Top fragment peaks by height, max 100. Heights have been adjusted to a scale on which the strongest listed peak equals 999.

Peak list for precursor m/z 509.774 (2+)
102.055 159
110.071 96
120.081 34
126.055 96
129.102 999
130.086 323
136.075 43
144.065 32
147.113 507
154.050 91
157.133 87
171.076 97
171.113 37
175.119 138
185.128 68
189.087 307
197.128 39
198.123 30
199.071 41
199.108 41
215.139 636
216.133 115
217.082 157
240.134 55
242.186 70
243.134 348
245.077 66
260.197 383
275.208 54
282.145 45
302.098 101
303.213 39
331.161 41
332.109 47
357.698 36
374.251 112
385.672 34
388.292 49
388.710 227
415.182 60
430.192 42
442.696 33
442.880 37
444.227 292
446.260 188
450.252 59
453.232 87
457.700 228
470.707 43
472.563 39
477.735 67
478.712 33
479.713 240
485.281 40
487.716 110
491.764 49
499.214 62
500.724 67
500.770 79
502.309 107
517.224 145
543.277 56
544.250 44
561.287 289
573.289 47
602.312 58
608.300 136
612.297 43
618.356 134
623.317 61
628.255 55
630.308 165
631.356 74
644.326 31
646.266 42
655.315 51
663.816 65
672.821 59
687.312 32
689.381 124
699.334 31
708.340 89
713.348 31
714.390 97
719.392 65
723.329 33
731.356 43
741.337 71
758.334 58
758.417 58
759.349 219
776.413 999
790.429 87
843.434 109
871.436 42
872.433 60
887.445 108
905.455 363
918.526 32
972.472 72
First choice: LESKDGEIK 99%
PTMs: none
Chemical formula: C43H75N11O17
Share of listed intensity explained: 60%
Bonds covered: 8 of 8
Protein match: Delta-sarcoglycan (SGCD, Q92629)
Position in protein: 226-234
Organism: Homo sapiens
Observed mass: 1017.533 Da
Order taken from the database: none
Annotation:
ion	m/z
y1 +K	147.11
y2 +I	260.20
y4 +GE	446.26
y5 +D	561.29
y6 +K	689.38
y7 +S	776.41
y7++	388.71
y8 +E	905.46
y8++	453.23
b2 +LE	243.13
b5 +SKD	573.29
b6 +G	630.31
b7 +E	759.35
b8 +I	872.43
y1-H2O	129.10
y1-NH3	130.09
y2-H2O	242.19
y5-H2O	543.28
y8-H2O	887.45
y8-H2O++	444.23
b6-H2O	612.30
b7-H2O	741.34
a2	215.14
a6	602.31
a7	731.36
precursor-H2O++	500.77
internal SK-H2O	198.12
internal SK	216.13
internal DGE	302.10
internal SKD	331.16
internal DGEI	415.18
internal KDGE	430.19
immonium E	102.06
Apparently also in the isolation window: SEDEM(+15.99)KASEDLKK (3+), giving b2 217.08, y2 275.21, b3 332.11, y3 388.29, y6 719.39, y7 790.43, y8 918.53

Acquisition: Sample origin: Homo sapiens. Recorded for this sample: material: right atrium biopsy; clinical group: mitral valve regurgitation; fraction: 4. The protease here was trypsin. The peptide ions were fragmented by HCD; the mass spectrometer was Q Exactive.